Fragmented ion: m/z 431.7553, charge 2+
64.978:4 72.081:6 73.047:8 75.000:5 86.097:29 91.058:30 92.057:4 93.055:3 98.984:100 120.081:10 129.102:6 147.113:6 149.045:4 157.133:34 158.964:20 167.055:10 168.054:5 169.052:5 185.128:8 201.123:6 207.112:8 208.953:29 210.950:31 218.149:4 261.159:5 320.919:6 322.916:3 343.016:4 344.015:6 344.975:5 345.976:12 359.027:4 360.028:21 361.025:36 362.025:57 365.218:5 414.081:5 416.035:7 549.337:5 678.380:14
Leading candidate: AIEALFAK
Estimated confidence: fair
Neutral mass: 861.496 Da
Peak assignments: 147.113 [y1 +K]; 218.149 [y2 +A]; 365.218 [y3 +F]; 549.337 [y5 +AL]; 678.380 [y6 +E]; 185.128 [b2 +AI]; 129.102 [y1-H2O]; 201.123 [y2-NH3]; 157.133 [a2]; 86.097 [Imm-L/I]; 120.081 [Imm-F]

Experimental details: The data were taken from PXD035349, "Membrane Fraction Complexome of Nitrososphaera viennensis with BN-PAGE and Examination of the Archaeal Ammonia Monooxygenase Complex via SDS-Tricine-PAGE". The sample originates from Nitrososphaera viennensis EN76. Protease for the digest: trypsin. The instrument used was Q Exactive HF. The software merged each recognised isotope cluster into one peak at charge 1.